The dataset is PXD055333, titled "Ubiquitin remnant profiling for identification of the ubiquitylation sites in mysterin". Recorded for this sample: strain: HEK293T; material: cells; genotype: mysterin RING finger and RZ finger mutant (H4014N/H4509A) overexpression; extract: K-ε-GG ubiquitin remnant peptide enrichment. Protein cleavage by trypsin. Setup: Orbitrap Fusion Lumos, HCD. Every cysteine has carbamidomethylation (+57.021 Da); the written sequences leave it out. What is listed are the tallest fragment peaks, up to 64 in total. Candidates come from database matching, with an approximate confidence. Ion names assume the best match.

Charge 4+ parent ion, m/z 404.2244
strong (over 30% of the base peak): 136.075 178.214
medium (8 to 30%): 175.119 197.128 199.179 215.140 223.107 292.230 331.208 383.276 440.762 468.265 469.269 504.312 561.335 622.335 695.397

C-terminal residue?
It is arginine (R).

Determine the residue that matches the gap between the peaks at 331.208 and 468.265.
The gap is 137.057, which matches histidine (H), residue mass 137.059.

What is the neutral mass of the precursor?
The m/z less the proton mass (1.00728), all multiplied by 4, is 1612.868 Da.

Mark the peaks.
| m/z | ion |
|---|---|
| 136.075 | immonium Y |
| 175.119 | y_1 |
| 215.140 | a_2 |
| 331.208 | y_3 |
| 468.265 | y_4 |
| 469.269 | y_7++ |
| 561.335 | y_9++ |
| 695.397 | y_6 |

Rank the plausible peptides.
EISYAIK(+114.04)NIHGVR
Reliability: 99%

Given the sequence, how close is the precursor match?
The mass error is 0.0 ppm, as the calculated m/z is 404.2244.

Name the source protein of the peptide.
Dynamin-2 (DNM2, P50570), residues 387 to 399.

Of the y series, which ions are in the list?
y1, y3, y4, y6, y7 and y9.

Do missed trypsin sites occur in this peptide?
There are none.